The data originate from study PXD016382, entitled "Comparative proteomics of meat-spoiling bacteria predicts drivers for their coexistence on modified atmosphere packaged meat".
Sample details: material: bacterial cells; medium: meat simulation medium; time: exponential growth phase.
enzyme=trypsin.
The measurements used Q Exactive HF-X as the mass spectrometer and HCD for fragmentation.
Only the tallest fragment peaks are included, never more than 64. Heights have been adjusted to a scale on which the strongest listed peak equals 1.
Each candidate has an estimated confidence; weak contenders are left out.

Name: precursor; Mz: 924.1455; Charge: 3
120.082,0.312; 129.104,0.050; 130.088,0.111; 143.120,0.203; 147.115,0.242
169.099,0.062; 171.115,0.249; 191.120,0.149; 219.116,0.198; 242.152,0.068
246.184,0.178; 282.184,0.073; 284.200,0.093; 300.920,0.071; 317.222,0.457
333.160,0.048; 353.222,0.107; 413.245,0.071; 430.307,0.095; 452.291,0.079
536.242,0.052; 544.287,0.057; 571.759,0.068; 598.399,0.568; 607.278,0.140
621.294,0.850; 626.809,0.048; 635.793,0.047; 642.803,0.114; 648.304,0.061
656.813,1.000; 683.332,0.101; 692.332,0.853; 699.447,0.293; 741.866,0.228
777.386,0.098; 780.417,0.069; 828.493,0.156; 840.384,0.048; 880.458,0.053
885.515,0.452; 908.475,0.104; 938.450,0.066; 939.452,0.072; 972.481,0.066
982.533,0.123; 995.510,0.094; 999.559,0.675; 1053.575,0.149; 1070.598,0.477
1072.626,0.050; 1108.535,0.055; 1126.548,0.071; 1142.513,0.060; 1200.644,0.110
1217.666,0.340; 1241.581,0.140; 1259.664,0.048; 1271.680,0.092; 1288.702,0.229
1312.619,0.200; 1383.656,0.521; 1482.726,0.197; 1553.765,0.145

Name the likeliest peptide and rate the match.
1) AVLEMVHQSMDAAVAFANGETPAIAVK, confident

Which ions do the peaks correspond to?
656.81  b12++
692.33  b13++
621.29  b11++
999.56  y10
598.40  y6
1383.66  b13
1070.60  y11
317.22  y3
885.52  y9
1217.67  y12
120.08  F immonium
699.45  y7
171.12  b2
147.12  y1
1288.70  y13
741.87  b14++
143.12  a2
1312.62  b12
219.12  internal AF
1482.73  b14
246.18  y2
828.49  y8
1053.58  y11-NH3
191.12  internal AF-CO
1553.77  b15
1241.58  b11
982.53  y10-NH3
130.09  y1-NH3
1200.64  y12-NH3
353.22  internal PAIA
908.48  b8
683.33  b13-H2O++
777.39  b15++
430.31  y4
995.51  b9
284.20  b3
1271.68  y13-NH3
452.29  internal PAIAV
282.18  internal PAI
1126.55  b10
413.25  b4
780.42  b7
242.15  internal AAV
169.10  internal PA
648.30  b12-NH3++
544.29  b5
1108.54  b10-H2O
129.10  y1-H2O
333.16  internal FAN

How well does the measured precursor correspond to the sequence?
Calculated m/z 924.1349 implies an error of +11.4 ppm.

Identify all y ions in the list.
y1, y2, y3, y4, y6, y7, y8, y9, y10, y11, y12 and y13.

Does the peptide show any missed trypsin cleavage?
No, none.

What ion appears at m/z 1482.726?
The peak at m/z 1482.726 is the ion b14, which here means the first 14 residues (AVLEMVHQSMDAAV), charge 1+.